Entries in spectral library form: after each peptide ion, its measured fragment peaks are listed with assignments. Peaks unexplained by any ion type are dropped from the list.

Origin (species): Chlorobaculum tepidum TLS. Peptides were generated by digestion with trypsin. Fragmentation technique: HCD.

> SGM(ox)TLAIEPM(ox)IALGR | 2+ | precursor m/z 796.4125
205.0638  3 (int(GM(ox))) / 228.0981  4 (b3-CH4SO)
231.0799  9 (int(M(ox)T-H2O)) / 232.1404  13 (y2)
249.0902  6 (int(M(ox)T)) / 274.0853  4 (b3-H2O)
288.1010  5 (int(GM(ox)T-H2O)) / 292.0966  14 (b3)
306.1122  3 (int(GM(ox)T)) / 345.2246  6 (y3)
375.1338  27 (b4-H2O) / 393.1440  16 (b4)
416.2619  10 (y4) / 442.2307  3 (b5-CH4SO)
478.2335  7 (a5) / 488.2178  21 (b5-H2O)
506.2282  5 (b5) / 513.2656  8 (b6-CH4SO)
529.3464  4 (y5) / 549.2664  3 (a6)
559.2548  18 (b6-H2O) / 577.2658  8 (b6)
672.3388  4 (b7-H2O) / 709.4357  69 (y7-CH4SO)
773.4335  42 (y7) / 838.4776  44 (y8-CH4SO)
902.4766  34 (y8) / 951.5614  68 (y9-CH4SO)
1015.5598  43 (y9) / 1022.5993  100 (y10-CH4SO)
1086.5967  67 (y10) / 1135.6818  26 (y11-CH4SO)
1199.6794  14 (y11) / 1236.7303  18 (y12-CH4SO)
1300.7305  12 (y12)
Confidence: almost certain

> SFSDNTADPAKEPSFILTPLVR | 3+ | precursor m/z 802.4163
185.0923  7 (int(PS)) / 200.1394  6 (int(AK))
203.0663  5 (int(SD)) / 207.1130  93 (a2)
211.1446  6 (int(PL)) / 216.0980  6 (int(NT))
227.1753  4 (int(IL)) / 233.1651  6 (int(FI-CO))
235.1078  23 (b2) / 257.1617  4 (y2-NH3)
261.1594  5 (int(FI)) / 274.1866  4 (y2)
284.1250  7 (int(ADP)) / 297.1927  26 (int(PAK))
314.1507  7 (int(PSF-H2O)) / 317.1100  7 (int(SDN))
322.1408  4 (b3) / 332.1608  5 (int(PSF))
412.2199  4 (int(DPAK)) / 418.1585  4 (int(SDNT))
426.2353  30 (int(PAKE)) / 445.2440  4 (int(PSFI))
467.2978  11 (y4-NH3) / 484.3249  43 (y4)
568.3486  3 (y5-NH3) / 585.3728  36 (y5)
698.4564  78 (y6) / 784.4634  13 (y14(2+))
811.5406  31 (y7) / 820.3180  4 (b8-H2O)
928.0189  4 (y17(2+)) / 958.6099  20 (y8)
1045.6417  16 (y9) / 1086.0693  6 (y20(2+))
1086.5745  10 (y20(2+) iso1) / 1124.6885  8 (y10-H2O)
1142.6929  100 (y10) / 1245.5399  4 (b12-H2O)
1253.7213  5 (y11-H2O) / 1263.5485  5 (b12)
1271.7357  30 (y11) / 1399.8267  5 (y12)
1567.9210  12 (y14) / 1594.6888  4 (b15)
Confidence: almost certain

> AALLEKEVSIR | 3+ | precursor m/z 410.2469
183.1127  26 (int(SI-H2O)) / 185.1282  15 (int(AL))
199.1804  50 (int(LL-CO)) / 201.1233  21 (int(SI))
211.1076  14 (int(EV-H2O)) / 215.1391  18 (int(LE-CO))
227.1753  17 (int(LL)) / 229.1177  6 (int(EV))
240.1343  36 (int(EK-H2O)) / 243.1338  20 (int(LE))
256.1653  11 (b3) / 258.1447  35 (int(EK))
271.1765  5 (y2-NH3) / 288.2034  10 (y2)
357.7092  8 (y6-NH3(2+)) / 366.2245  26 (y6(2+))
375.2354  54 (y3) / 421.7408  19 (y7-H2O(2+))
430.7460  10 (y7(2+)) / 474.3039  56 (y4)
487.2877  24 (y8(2+)) / 543.8309  21 (y9(2+))
579.3519  6 (y10(2+)) / 585.3363  12 (y5-H2O)
603.3464  100 (y5) / 731.4412  74 (y6)
842.4776  8 (y7-H2O) / 843.4625  7 (y7-NH3)
860.4839  81 (y7) / 973.5667  20 (y8)
Confidence: almost certain

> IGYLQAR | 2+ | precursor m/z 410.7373
193.0972  3 (int(GY-CO)) / 200.1029  1 (int(QA))
221.0922  4 (int(GY)) / 229.1296  3 (y2-NH3)
242.1500  6 (int(LQ)) / 246.1560  6 (y2)
249.1597  7 (int(YL-CO)) / 277.1553  2 (int(YL))
313.1871  1 (int(LQA)) / 334.1763  6 (b3)
356.2047  2 (y3-H2O) / 357.1884  5 (y3-NH3)
374.2150  18 (y3) / 405.2144  2 (int(YLQ))
470.2719  3 (y4-NH3) / 487.2989  28 (y4)
650.3623  28 (y5) / 690.3578  4 (y6-NH3)
707.3836  100 (y6)
Confidence: almost certain

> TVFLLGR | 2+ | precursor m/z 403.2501
199.1803  4 (int(LL-CO)) / 201.1232  22 (b2)
215.1138  10 (y2-NH3) / 227.1754  2 (int(LL))
232.1402  8 (y2) / 233.1646  14 (int(FL-CO))
247.1438  2 (int(VF)) / 261.1596  15 (int(FL))
328.1982  11 (y3-NH3) / 345.2245  23 (y3)
348.1906  3 (b3) / 458.3084  28 (y4)
588.3528  5 (y5-NH3) / 605.3774  100 (y5)
704.4447  3 (y6)
Confidence: almost certain